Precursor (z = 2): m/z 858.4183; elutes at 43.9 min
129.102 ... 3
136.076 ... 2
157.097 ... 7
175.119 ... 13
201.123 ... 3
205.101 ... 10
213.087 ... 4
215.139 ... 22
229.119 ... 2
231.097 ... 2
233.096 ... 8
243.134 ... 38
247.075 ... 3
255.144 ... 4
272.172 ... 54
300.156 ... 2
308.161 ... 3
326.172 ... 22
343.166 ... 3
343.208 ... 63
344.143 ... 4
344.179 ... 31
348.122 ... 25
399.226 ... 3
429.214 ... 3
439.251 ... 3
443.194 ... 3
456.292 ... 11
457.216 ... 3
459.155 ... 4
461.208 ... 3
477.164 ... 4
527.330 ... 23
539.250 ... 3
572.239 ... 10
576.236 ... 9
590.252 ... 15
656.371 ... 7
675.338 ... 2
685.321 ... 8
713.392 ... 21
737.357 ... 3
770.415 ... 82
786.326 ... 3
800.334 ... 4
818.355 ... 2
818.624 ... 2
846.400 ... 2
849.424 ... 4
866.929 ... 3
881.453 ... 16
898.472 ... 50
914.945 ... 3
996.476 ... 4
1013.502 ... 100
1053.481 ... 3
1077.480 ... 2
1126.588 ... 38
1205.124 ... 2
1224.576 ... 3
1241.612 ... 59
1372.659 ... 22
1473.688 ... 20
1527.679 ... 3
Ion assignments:
y1 +R 175.12
y2 +P 272.17
y3 +A 343.21
y4 +L 456.29
y5 +A 527.33
y6 +E 656.37
y7 +G 713.39
y8 +G 770.42
y9 +Q 898.47
y10 +D 1013.50
y11 +L 1126.59
y12 +D 1241.61
y13 +M 1372.66
y14 +T 1473.69
y14++ 737.36
b2 +LE 243.13
b3 +T 344.18
b5 +MD 590.25
b7 +LD 818.36
y2-NH3 255.14
y9-NH3 881.45
y10-NH3 996.48
y12-NH3 1224.58
b3-H2O 326.17
b4-H2O 457.22
b5-H2O 572.24
b6-H2O 685.32
a2 215.14
internal DL-CO 201.12
internal TM-CO 205.10
internal ET-H2O 213.09
internal DL 229.12
internal ET 231.10
internal TM 233.10
internal MD 247.08
internal DLD 344.14
internal TMD 348.12
internal TMDL 461.21
internal ETMD 477.16
Top candidate: LETMDLDQGGEALAPR
Chance of being right: 99%
Runners-up: nothing close
Molecular formula: C71H118N20O27S
Error: +1.4 ppm
Intensity explained: 91%
Source protein: U5 small nuclear ribonucleoprotein 200 kDa helicase (SNRNP200, O75643)
Protein positions: 391-406

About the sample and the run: The sample derives from Homo sapiens. For these spectra the fragmentation method was HCD.